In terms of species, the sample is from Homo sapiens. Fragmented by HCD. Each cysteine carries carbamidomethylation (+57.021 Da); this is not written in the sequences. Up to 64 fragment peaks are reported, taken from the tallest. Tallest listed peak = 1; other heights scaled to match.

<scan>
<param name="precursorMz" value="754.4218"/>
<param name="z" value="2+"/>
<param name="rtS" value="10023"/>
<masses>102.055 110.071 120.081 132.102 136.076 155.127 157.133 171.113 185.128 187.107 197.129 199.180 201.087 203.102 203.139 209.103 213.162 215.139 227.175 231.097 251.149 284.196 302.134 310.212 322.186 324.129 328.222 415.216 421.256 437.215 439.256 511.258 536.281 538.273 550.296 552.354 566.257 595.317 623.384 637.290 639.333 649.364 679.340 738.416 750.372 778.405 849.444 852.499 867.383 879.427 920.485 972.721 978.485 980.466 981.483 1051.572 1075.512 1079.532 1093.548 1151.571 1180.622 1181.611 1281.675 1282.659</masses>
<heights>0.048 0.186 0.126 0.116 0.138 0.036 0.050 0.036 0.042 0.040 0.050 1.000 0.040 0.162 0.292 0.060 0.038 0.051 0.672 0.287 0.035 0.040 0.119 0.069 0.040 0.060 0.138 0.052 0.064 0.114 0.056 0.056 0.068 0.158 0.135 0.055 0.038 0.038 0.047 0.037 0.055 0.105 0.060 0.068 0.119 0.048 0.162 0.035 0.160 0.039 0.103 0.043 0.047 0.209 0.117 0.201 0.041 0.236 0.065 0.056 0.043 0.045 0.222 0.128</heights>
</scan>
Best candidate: ILTEAEIDAHLVAL - 0.99
Modifications: none; Elemental formula: C68H114N16O22; Monoisotopic mass: 1506.8294 Da; Precursor mass error: -0.2 ppm; Bonds covered: 9 of 13; Source protein: Proteasome subunit alpha type-6 (PSMA6, P60900); Protein positions: 229-242; Taxon: Homo sapiens; Order not shown by the fragments: A5-I7, L11-V12
Labelled peaks:
| m/z | ion |
|---|---|
| 102.055 | immonium E |
| 110.071 | immonium H |
| 132.102 | y1 |
| 171.113 | VA internal |
| 185.128 | y2-H2O |
| 197.129 | LT-H2O internal |
| 199.180 | a2 |
| 201.087 | EA internal |
| 203.102 | TE-CO internal |
| 203.139 | y2 |
| 209.103 | AH internal |
| 215.139 | LT internal |
| 227.175 | b2 |
| 231.097 | TE internal |
| 251.149 | HL internal |
| 284.196 | y3-H2O |
| 302.134 | TEA internal |
| 310.212 | b3-H2O |
| 322.186 | AHL internal |
| 324.129 | DAH internal |
| 328.222 | b3 |
| 415.216 | LTEA internal |
| 421.256 | AHLV internal |
| 437.215 | IDAH internal |
| 439.256 | b4-H2O |
| 538.273 | b10-H2O++ |
| 552.354 | y5 |
| 623.384 | y6 |
| 639.333 | b6-H2O |
| 738.416 | y7 |
| 1051.572 | y10 |
| 1093.548 | b10 |
| 1180.622 | y11 |
| 1281.675 | y12 |